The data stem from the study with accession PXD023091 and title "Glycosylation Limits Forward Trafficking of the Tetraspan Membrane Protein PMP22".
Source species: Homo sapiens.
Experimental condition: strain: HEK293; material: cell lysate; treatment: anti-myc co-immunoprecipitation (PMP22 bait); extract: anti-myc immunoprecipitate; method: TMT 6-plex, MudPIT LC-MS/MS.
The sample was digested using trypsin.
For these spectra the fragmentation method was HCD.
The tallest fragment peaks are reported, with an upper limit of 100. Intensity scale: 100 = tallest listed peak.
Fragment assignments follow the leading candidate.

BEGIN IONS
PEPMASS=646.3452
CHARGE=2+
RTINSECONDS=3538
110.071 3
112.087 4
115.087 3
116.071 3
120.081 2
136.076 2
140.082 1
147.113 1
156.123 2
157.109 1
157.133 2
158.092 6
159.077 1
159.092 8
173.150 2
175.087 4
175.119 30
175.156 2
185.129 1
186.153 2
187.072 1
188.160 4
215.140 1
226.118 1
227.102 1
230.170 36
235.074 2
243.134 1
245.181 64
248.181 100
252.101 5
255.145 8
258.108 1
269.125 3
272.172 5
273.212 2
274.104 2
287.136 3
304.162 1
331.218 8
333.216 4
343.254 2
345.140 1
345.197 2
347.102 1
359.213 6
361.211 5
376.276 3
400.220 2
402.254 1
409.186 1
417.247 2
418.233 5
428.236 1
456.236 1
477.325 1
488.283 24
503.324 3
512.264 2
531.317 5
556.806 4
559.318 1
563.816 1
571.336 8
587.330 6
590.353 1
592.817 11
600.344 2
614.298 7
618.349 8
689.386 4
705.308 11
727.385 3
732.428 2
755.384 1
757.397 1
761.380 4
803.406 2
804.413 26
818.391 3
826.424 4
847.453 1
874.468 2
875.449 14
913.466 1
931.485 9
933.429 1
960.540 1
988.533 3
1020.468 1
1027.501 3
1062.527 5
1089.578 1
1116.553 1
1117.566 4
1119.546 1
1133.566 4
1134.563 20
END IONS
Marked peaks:
Imm-R-NH3: 112.087
y1-H2O: 157.109
y1-NH3: 158.092
y1: 175.119
whole tag: 230.170
internal-ADA: 258.108
internal-SAD: 274.104
y2-NH3: 287.136
y2: 304.162
a1: 333.216
internal-SADA: 345.140
b1: 361.211
b2-H2O: 400.220
y3: 417.247
b2: 418.233
y4: 488.283
a3: 503.324
b3: 531.317
a4: 590.353
b4-H2O: 600.344
b4: 618.349
b5: 689.386
y7: 761.380
b6: 804.413
a7: 847.453
y8: 874.468
b7: 875.449
y9-H2O: 913.466
y9: 931.485
a8: 960.540
b8: 988.533
Match: [+229.1629]-MGLSADALER (very strong)
Modified residues: a TMT 6/10/11-plex tag on the N-terminus
Molecular formula: C51[13C]4H95N14[15N]O18S
Theoretical neutral mass: 1290.6805 Da
Precursor mass error: -3.6 ppm
Share of listed intensity explained: 36%
Cleavages seen: 9 of 9
Source protein: Protein mono-ADP-ribosyltransferase PARP12 (PARP12, Q9H0J9)
Position in protein: 32-41
Protein's organism: Homo sapiens
Neutral mass: 1290.676 Da
Residues whose order the peaks leave open: none